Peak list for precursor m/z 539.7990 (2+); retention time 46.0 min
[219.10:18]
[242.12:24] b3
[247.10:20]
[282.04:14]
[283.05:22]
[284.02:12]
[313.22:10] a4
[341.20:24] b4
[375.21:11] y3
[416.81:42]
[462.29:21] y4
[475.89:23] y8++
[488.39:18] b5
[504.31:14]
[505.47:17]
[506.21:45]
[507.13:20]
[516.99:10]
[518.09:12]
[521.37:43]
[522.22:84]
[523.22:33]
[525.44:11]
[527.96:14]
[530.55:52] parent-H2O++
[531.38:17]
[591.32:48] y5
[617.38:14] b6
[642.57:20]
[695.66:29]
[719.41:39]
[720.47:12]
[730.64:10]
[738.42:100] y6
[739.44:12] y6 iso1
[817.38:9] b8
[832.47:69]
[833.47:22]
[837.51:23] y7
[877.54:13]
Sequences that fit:
  GALVFESISR (confidence 99%)
Mods: none; Formula: C48H79N13O15; Calculated mass: 1077.5819 Da; Mass error: +1.5 ppm; Cleavages seen: 7 of 9; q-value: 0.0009; Neutral mass: 1077.583 Da

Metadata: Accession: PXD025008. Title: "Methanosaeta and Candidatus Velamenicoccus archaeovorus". The sample: run type: fraction series; organism: Methanosaeta and Candidatus Velamenicoccus archaeovorus (enrichment culture); material: cells; medium: methanogenic medium with limonene as carbon source; fraction: gel slice 02. The protein sample was treated with trypsin for digestion. Data were collected with CID fragmentation on LTQ Orbitrap Velos. The fragment scans are low resolution (about ±0.5 m/z).